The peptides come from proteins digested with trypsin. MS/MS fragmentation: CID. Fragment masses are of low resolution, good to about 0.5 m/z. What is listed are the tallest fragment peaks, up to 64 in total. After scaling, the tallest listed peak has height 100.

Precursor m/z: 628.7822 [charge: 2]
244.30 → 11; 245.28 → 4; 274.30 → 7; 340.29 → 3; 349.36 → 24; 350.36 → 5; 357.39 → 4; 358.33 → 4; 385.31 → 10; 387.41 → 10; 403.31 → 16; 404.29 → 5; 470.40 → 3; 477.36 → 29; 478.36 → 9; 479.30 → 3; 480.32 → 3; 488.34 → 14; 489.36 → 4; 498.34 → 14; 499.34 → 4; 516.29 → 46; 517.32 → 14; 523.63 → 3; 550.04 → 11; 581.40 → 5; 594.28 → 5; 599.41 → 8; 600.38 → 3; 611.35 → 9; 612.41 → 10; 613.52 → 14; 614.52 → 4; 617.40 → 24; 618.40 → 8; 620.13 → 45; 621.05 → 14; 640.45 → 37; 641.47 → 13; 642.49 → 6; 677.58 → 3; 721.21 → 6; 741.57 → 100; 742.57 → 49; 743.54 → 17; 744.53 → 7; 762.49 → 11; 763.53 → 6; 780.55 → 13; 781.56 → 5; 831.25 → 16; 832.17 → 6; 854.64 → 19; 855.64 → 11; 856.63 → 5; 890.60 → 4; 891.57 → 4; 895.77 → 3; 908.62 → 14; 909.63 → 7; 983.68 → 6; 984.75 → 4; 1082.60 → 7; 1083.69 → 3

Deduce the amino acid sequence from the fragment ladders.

Since the precursor at m/z 628.7822 has charge 2+, its neutral mass is 1255.550 Da.

With water plus a proton (19.018) as the starting point, the y ladder from the C-terminus reads:
y? 349.36: +330.34 = a stretch of undetermined residues
y? 477.36: +128.00 = K/Q
y? 640.45: +163.09 = Y
y? 741.57: +101.12 = T
y? 854.64: +113.07 = L/I
y? 983.68: +129.04 = E
Intact peptide (MH+) less the final y ion: 272.88 = possibly C(+57.02) + L/I, or S + W (order not shown)

b ladder, read from the N-terminal end, beginning with a proton (1.007):
b? 274.30: +273.29 = possibly C(+57.02) + L/I, or S + W (order not shown)
b? 403.31: +129.01 = E
b? 516.29: +112.98 = L/I
b? 617.40: +101.11 = T
b? 780.55: +163.15 = Y
b? 908.62: +128.07 = K/Q
b? 1082.60: +173.98 = maybe S + S
From the end of the b ladder to the whole peptide (MH+, less water): 155.95 = R

What the steps support is <273.29>ELTY(K/Q)<173.98>R; they leave the rest open. L stands for leucine or isoleucine, which have the same mass.

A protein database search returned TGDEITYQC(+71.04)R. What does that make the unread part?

273.29: TGD, 273.096 by calculation
173.98: C(+71.04), 174.046 by calculation
The peptide's calculated mass is 1255.550 Da.

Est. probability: 90%
Labelled peaks: b3 at 274.30 | y2 at 349.36 | y2 isotope at 350.36 | b4-H2O at 385.31 | b4 at 403.31 | b4 isotope at 404.29 | y3 at 477.36 | y3 isotope at 478.36 | b5-H2O at 498.34 | b5-H2O isotope at 499.34 | b5 at 516.29 | b5 isotope at 517.32 | y8++ at 550.04 | b6-H2O at 599.41 | b6-H2O isotope at 600.38 | b6 at 617.40 | b6 isotope at 618.40 | p-H2O++ at 620.13 | y4 at 640.45 | y4 isotope at 641.47 | y5 at 741.57 | y5 isotope at 742.57 | b7-H2O at 762.49 | b7-H2O isotope at 763.53 | b7 at 780.55 | b7 isotope at 781.56 | y6 at 854.64 | y6 isotope at 855.64 | b8-H2O at 890.60 | b8-NH3 at 891.57 | b8 at 908.62 | b8 isotope at 909.63 | y7 at 983.68 | y7 isotope at 984.75 | b9 at 1082.60 | b9 isotope at 1083.69